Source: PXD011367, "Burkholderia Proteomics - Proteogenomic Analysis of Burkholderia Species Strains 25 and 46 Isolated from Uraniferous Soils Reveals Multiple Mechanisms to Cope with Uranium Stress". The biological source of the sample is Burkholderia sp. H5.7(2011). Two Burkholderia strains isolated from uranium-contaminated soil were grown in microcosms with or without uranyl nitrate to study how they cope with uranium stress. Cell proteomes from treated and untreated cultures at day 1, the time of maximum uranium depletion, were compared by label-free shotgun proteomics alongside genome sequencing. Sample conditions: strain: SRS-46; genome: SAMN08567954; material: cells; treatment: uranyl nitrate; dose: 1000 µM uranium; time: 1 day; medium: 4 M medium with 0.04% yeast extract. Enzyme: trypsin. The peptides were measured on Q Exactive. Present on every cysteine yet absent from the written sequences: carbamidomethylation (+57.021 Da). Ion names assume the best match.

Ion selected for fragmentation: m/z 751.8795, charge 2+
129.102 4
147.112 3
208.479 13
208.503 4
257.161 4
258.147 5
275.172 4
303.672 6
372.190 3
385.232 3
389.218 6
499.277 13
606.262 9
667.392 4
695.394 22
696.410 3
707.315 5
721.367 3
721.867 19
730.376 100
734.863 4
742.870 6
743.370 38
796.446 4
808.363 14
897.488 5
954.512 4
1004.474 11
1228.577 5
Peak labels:
147.11  y1
275.17  y2
389.22  y3
606.26  y5
707.32  y6
808.36  y7
1004.47  y9
385.23  b3
499.28  b4
695.39  b6
796.45  b7
897.49  b8
954.51  b9
1228.58  b11
129.10  y1-H2O
257.16  y2-H2O
258.15  y2-NH3
372.19  y3-NH3
742.87  precursor-H2O++
743.37  precursor-NH3++
Match: GK[Carbamyl]RNPVTTGCNQK 65%; alternatively [Carbamyl]-GKRNPVTTGCNQK 25%
These differ only in where the modification sits.
Precursor neutral mass: 1501.744 Da